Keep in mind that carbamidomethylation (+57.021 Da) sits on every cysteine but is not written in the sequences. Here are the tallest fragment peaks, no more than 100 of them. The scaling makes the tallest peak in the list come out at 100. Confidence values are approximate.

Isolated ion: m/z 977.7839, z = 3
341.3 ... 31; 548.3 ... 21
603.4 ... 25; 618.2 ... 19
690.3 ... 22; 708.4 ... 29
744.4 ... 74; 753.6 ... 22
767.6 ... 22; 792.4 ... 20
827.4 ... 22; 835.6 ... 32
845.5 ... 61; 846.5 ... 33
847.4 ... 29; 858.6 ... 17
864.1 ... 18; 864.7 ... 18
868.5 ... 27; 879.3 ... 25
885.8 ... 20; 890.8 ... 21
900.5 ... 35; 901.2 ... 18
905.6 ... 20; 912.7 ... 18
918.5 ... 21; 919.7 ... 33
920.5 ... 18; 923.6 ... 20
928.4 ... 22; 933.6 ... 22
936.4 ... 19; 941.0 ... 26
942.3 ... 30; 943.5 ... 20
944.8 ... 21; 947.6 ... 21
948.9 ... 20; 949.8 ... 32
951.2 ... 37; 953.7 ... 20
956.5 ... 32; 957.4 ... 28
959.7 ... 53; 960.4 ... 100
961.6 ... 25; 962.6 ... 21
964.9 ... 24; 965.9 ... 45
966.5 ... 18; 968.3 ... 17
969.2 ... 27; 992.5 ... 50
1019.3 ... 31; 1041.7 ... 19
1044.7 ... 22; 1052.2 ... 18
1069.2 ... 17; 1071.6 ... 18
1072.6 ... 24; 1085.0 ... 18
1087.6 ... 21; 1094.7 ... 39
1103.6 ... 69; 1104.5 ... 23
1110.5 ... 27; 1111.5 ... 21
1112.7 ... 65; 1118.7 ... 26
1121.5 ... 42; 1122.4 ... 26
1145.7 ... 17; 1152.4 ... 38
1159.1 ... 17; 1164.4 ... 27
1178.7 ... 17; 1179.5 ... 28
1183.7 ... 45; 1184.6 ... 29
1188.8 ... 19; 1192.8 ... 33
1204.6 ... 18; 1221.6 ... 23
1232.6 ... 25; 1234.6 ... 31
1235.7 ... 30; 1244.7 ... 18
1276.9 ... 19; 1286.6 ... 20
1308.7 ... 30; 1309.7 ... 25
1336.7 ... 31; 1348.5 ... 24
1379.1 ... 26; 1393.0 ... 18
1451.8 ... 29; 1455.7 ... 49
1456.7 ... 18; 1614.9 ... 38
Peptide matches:
- TLFWCPITNAGSEGYLEM[+15.9949]TPEEELK | 99%
Mods: oxidation on M18 | Formula: C130H195N29O44S2 | Theoretical neutral mass: 2930.3354 Da | Precursor mass error: -1.9 ppm | Share of listed intensity explained: 24% | Cleavages seen: 11 of 24 | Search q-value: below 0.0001 | Precursor neutral mass: 2930.330 Da | Order not fixed by the main ion series: T1-W4, P6-I7, T8-A10, G11-S12, E13-Y15, P20-E23, L24-K25
Assignments: 548.3 b4, 690.3 b5-H2O, 708.4 b5, 744.4 y6, 792.4 y13++, 845.5 y7, 846.5 y7 M+1, 864.7 y15++, 918.5 b7, 992.5 y8, 1094.7 b19++, 1112.7 y20++, 1121.5 y9, 1122.4 y9 M+1, 1192.8 y21++, 1204.6 b10, 1234.6 y10, 1235.7 y10 M+1, 1336.7 b23++

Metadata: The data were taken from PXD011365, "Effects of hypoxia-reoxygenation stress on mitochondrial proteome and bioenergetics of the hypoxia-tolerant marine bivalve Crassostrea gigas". This sample is of Magallana gigas origin. Recorded for this sample: material: gill mitochondria; extract: phosphoprotein-enriched mitochondrial proteins. The enzyme used for digestion was trypsin. MS2 resolution: low (0.5 m/z tolerance).